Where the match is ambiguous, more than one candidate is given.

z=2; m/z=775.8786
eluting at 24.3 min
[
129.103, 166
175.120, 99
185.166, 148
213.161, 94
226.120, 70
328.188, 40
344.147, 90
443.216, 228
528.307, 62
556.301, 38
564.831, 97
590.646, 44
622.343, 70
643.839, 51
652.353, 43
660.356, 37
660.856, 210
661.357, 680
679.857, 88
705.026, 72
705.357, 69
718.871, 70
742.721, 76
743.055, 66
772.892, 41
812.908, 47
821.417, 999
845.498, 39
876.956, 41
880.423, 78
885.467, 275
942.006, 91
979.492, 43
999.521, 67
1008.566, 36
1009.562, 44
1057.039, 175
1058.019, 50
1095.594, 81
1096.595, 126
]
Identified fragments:
y1	175.12
y8	880.42
y9	979.49
Call: ADVSAQVATAM(+15.99)DSLR, probability 60%; or something unlisted, probability 40%

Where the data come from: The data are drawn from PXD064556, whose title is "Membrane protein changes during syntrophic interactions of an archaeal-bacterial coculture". Species listed for the study: Nitratidesulfovibrio vulgaris str. Hildenborough and Methanococcus maripaludis S2. The digesting enzyme was trypsin. Instrument = Orbitrap Exploris 480; fragmentation = HCD.